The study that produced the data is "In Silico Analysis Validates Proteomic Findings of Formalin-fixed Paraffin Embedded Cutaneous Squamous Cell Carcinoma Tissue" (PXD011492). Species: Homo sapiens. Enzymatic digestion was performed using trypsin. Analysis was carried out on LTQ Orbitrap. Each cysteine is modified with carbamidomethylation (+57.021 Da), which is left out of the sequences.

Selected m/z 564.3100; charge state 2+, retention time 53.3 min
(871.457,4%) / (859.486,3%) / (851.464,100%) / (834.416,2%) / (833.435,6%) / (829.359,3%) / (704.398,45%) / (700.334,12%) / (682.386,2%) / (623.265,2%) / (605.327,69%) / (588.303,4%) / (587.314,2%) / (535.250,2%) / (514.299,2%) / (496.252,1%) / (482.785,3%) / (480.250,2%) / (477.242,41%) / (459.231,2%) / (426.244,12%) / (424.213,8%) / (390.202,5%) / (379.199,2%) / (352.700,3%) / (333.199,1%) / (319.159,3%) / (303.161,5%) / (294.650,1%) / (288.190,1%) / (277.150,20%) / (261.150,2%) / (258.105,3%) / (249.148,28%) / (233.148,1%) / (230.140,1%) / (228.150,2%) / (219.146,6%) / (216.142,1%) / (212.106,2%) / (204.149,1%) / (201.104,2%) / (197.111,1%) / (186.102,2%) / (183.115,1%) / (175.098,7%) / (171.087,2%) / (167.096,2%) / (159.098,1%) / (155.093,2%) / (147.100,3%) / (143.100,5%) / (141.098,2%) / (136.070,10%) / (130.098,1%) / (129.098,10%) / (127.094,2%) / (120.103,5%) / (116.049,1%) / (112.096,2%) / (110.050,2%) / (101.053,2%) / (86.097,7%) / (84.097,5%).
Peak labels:
390.202  y4+
477.242  y5+
605.327  y6+
704.398  y7+
352.700  y7++
851.464  y8+
426.244  y8++
482.785  y9++
277.150  b2+
424.213  b3+
459.231  y5-H2O+
587.314  y6-H2O+
588.303  y6-NH3+
294.650  y6-NH3++
86.097  immonium L/I
Proposed peptides: {"YIFVKSAGSR": 0.99}
Elemental formula: C52H82N14O14
Calculated mass: 1126.6135 Da
Error: -7.1 ppm
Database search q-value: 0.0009
Source protein: Collagen alpha-3(VI) chain (COL6A3, P12111)
Location: 926-935